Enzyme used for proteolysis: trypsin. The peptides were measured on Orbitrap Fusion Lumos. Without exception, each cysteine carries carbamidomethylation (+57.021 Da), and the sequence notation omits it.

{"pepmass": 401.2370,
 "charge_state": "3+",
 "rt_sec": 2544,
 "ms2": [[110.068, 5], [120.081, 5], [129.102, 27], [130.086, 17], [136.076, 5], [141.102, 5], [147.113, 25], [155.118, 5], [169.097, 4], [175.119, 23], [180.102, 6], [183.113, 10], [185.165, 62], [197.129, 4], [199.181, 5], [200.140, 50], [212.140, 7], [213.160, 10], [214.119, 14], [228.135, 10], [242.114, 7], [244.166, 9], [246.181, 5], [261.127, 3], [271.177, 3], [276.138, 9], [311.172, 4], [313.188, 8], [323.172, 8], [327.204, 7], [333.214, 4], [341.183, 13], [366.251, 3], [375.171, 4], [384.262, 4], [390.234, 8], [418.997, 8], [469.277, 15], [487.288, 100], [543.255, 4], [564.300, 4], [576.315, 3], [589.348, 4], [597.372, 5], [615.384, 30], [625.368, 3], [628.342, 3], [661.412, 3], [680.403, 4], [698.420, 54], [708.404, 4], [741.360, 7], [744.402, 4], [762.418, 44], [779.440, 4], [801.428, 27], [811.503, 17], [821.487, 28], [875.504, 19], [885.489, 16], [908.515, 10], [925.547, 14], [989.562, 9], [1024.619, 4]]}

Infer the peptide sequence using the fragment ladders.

The precursor appears at m/z 401.2370 with charge 3+; its neutral mass is 1200.689 Da.

With water plus a proton (19.018) as the starting point, the y ladder from the C-terminus reads:
y1 147.113: +128.095 = K
y2 246.181: +99.068 = V
y3 333.214: +87.033 = S
y4 390.234: +57.020 = G
y5 487.288: +97.054 = P
y6 615.384: +128.096 = K
y7 762.418: +147.034 = M(+15.99)
y8 875.504: +113.086 = L/I
MH+ minus the last y ion: 326.19 = a gap that this step does not resolve

Here is the b series, read from the N-terminus and starting from a proton (1.007):
b2 213.160: +212.153 = maybe L/I + V; order not shown
b3 327.204: +114.044 = N

The steps fix [gap 212.153]NLM(ox)KPGSVK, where a mass stands for residues that they leave open. Any L could be I.

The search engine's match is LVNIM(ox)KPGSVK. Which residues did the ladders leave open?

Gap 212.153 -> LV (212.152)
Peptide mass: 1200.690 Da (calculated).

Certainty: very strong
Labelled peaks:
y1-H2O	129.102
y1-NH3	130.086
y1	147.113
a2	185.165
internal-NI-CO	200.140
b2	213.160
internal-VN	214.119
internal-NI	228.135
internal-PGS	242.114
y2	246.181
internal-IM(ox)	261.127
internal-M(ox)K	276.138
b3	327.204
y3	333.214
internal-PGSV	341.183
internal-NIM(ox)	375.171
y4	390.234
y5-H2O	469.277
y5	487.288
y6-H2O	597.372
y6	615.384
y7-CH4SO	698.420
y7-H2O	744.402
y7	762.418
y8-CH4SO	811.503
y8	875.504
y9-CH4SO	925.547
y10-CH4SO	1024.619